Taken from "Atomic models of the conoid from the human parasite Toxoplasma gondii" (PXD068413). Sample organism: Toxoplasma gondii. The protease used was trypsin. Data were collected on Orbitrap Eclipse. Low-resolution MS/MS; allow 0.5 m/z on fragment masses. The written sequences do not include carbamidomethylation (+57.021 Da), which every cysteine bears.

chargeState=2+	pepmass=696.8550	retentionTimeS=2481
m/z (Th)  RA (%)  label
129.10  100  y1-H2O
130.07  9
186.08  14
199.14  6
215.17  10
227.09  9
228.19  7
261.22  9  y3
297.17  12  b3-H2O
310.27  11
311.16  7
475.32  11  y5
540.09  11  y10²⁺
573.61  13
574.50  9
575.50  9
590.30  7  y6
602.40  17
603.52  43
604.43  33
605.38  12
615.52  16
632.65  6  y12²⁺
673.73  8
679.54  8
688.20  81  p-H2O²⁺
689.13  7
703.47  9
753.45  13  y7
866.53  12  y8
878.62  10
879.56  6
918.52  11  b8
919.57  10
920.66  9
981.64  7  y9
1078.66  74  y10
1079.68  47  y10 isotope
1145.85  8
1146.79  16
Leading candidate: EGKPDLYDLTGGK
Estimated probability: 99%
Also possible: none
Mods: none
Molecular formula: C61H97N15O22
Monoisotopic mass: 1391.6933 Da
Precursor error: +1.6 ppm
Matched intensity: 56%
Backbone bonds with an ion: 8 of 12
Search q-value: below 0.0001
Observed mass: 1391.695 Da
Order not fixed by the main ion series: G2-K3, L9-T10, G11-K13